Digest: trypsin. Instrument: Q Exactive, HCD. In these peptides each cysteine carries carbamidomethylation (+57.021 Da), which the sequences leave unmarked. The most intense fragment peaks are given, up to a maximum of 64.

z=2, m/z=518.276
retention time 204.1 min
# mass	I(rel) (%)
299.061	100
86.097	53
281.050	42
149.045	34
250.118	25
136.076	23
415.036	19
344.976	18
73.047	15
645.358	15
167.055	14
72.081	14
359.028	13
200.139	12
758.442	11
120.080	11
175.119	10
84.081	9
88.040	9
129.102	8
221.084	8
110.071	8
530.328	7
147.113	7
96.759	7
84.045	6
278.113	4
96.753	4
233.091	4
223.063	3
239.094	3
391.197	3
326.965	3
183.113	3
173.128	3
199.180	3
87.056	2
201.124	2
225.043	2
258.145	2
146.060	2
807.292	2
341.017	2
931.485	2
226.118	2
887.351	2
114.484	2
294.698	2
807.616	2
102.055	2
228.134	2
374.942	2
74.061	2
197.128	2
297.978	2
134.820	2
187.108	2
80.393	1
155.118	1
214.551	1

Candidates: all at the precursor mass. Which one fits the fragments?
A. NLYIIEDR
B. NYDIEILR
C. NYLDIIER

(C)

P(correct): 90%
Fragment annotation:
* 84.045 = imm. E-18
* 86.097 = imm. L/I
* 87.056 = a(1)
* 88.040 = imm. D
* 102.055 = imm. E
* 136.076 = imm. Y
* 175.119 = y(1)
* 250.118 = a(2)
* 278.113 = b(2)
* 391.197 = b(3)
* 530.328 = y(4)
* 645.358 = y(5)
* 758.442 = y(6)